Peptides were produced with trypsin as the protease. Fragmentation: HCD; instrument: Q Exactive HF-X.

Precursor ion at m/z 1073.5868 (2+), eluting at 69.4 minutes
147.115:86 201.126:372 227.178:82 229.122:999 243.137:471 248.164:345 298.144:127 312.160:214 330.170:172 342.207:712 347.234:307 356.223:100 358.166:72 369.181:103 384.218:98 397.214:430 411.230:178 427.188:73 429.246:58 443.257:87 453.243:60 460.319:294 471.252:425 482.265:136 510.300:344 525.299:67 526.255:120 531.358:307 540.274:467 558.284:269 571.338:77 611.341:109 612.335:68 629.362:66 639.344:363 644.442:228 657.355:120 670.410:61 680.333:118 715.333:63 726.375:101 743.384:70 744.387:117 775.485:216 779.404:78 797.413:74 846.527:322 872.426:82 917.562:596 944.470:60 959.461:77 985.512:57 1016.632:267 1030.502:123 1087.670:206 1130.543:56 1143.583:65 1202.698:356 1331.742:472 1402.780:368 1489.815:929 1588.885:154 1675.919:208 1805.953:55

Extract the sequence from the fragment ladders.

Since the precursor at m/z 1073.5868 has charge 2+, its neutral mass is 2145.159 Da.

y series from the C-terminal end, starting value H2O + H+ (19.018):
y1 147.115: +128.097 = K
y2 248.164: +101.049 = T
y3 347.234: +99.070 = V
y4 460.319: +113.085 = L/I
y5 531.358: +71.039 = A
y6 644.442: +113.084 = L/I
y7 775.485: +131.043 = M
y8 846.527: +71.042 = A
y9 917.562: +71.035 = A
y10 1016.632: +99.070 = V
y11 1087.670: +71.038 = A
y12 1202.698: +115.028 = D
y13 1331.742: +129.044 = E
y14 1402.780: +71.038 = A
y15 1489.815: +87.035 = S
y16 1588.885: +99.070 = V
y17 1675.919: +87.034 = S
From the end of the y ladder to the whole peptide (MH+): 470.25 = residues left unassigned

Beginning at a proton (1.007), read the b ions from the N-terminus:
b2 229.122: +228.115 = maybe D + L/I, or E + V; order not shown
b3 342.207: +113.085 = L/I
b4 471.252: +129.045 = E
b5 558.284: +87.032 = S
b6 657.355: +99.071 = V
b7 744.387: +87.032 = S
b9 944.470: +200.083 = maybe A + E; order not shown
b(n) 1130.543: +186.073 = maybe W, or A + D, or E + G; order not shown

Reading, N- to C-terminus: [gap 228.115]LESVSAEDAVAAMLALVTK (unresolved stretches are given as masses). Each L may be isoleucine.

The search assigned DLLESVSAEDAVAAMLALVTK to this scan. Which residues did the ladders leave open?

228.115 Da is DL, whose residues add up to 228.111.
The whole peptide comes to 2145.124 Da, against 2145.159 measured.

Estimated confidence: 0.99
Annotated peaks: 147.115 (y1), 201.126 (a2), 227.178 (internal-LL), 229.122 (b2), 243.137 (internal-LE), 248.164 (y2), 312.160 (internal-LES-H2O), 330.170 (internal-LES), 342.207 (b3), 347.234 (y3), 356.223 (internal-LLE), 443.257 (a4), 453.243 (b4-H2O), 460.319 (y4), 471.252 (b4), 531.358 (y5), 540.274 (b5-H2O), 558.284 (b5), 629.362 (a6), 639.344 (b6-H2O), 644.442 (y6), 657.355 (b6), 726.375 (b7-H2O), 744.387 (b7), 775.485 (y7), 797.413 (b8-H2O), 846.527 (y8), 917.562 (y9), 944.470 (b9), 1016.632 (y10), 1087.670 (y11), 1130.543 (b11), 1202.698 (y12), 1331.742 (y13), 1402.780 (y14), 1489.815 (y15), 1588.885 (y16), 1675.919 (y17)